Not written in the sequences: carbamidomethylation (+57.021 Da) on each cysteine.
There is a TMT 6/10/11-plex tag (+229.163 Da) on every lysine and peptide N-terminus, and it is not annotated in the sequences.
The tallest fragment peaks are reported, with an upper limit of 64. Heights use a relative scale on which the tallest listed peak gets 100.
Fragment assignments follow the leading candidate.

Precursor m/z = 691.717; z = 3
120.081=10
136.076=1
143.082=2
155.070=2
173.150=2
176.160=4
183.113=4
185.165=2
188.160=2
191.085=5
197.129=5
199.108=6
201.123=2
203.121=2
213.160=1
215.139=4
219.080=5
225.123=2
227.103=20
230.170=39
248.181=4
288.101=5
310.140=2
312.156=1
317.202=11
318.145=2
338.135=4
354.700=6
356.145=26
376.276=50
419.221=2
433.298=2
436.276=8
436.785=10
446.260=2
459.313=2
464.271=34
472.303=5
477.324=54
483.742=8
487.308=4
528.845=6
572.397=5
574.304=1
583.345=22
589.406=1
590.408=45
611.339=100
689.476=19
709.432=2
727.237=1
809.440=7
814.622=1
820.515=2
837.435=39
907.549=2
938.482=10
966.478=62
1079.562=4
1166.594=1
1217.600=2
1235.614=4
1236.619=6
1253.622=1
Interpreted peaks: y1 +K = 376.276, y2 +T = 477.324, y3 +L = 590.408, y4 +V = 689.476, y5 +M = 820.515, y6 +S = 907.549, b1 +S = 317.202, b2 +F = 464.271, b3 +F = 611.339, b5 +PE = 837.435, b6 +E = 966.478, b7 +I = 1079.562, b8 +S = 1166.594, b9 +S = 1253.622, y2-H2O = 459.313, y3-H2O = 572.397, b2-H2O = 446.260, b9-H2O = 1235.614, a2 = 436.276, a3 = 583.345, a5 = 809.440, a6 = 938.482, IS-H2O internal = 183.113, VL-CO internal = 185.165, SM-CO internal = 191.085, LT-H2O internal = 197.129, PE-CO internal = 199.108, IS internal = 201.123, VL internal = 213.160, LT internal = 215.139, SM internal = 219.080, PE internal = 227.103, PEE-H2O internal = 338.135, PEE internal = 356.145, imm. F = 120.081, whole tag = 230.170, b9-H2O iso1 = 1236.619
Best hit: SFFPEEISSMVLTK
Confidence: very high, 99%
Theoretical neutral mass: 2072.1270 Da
Share of listed intensity explained: 88%
Bonds covered: 12 of 13
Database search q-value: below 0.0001
Residues the ladder does not order: P4-E5

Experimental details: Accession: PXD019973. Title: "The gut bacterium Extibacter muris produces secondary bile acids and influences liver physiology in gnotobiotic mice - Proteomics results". Sample: Mus musculus. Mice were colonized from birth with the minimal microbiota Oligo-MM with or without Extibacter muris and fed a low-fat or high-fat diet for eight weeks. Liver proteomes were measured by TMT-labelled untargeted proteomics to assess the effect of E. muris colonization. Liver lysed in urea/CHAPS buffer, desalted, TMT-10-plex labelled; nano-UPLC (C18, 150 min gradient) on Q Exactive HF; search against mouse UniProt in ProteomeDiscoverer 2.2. Sample details: material: liver. Protease: trypsin. Instrument: Q Exactive HF.